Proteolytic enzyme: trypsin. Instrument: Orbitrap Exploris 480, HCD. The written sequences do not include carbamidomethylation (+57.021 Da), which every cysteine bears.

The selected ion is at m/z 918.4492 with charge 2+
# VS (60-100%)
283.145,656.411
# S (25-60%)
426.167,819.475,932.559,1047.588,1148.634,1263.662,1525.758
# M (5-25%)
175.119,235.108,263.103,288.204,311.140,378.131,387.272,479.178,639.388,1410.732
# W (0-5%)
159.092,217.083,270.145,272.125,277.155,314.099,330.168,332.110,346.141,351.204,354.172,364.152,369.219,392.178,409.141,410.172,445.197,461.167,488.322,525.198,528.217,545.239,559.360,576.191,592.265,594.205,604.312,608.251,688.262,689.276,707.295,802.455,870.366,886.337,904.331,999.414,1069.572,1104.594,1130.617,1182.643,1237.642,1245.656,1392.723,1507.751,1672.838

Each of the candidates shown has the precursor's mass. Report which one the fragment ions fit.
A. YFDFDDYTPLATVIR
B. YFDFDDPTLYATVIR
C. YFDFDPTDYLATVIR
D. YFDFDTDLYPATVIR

Answer: D
The matched b and y ions number 13 for A, 13 for B, 13 for C and 18 for D.

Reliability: 0.99
Marked peaks: 175.12 y1, 217.08 int(DT), 235.11 int(FD-28), 263.10 int(FD), 270.15 int(PAT), 277.16 int(LY), 283.15 a2, 288.20 y2, 311.14 b2, 314.10 int(DTD-18), 330.17 int(TDL), 332.11 int(DTD), 346.14 int(FDT-18), 364.15 int(FDT), 378.13 int(DFD), 387.27 y3, 410.17 int(FDF), 426.17 b3, 445.20 int(DTDL), 479.18 int(DFDT), 488.32 y4, 525.20 int(FDFD), 559.36 y5, 639.39 y6-17, 656.41 y6, 688.26 b5, 802.46 y7-17, 819.48 y7, 904.33 b7, 932.56 y8, 999.41 b8-18, 1047.59 y9, 1130.62 y10-18, 1148.63 y10, 1245.66 y11-18, 1263.66 y11, 1392.72 y12-18, 1410.73 y12, 1507.75 y13-18, 1525.76 y13, 1672.84 y14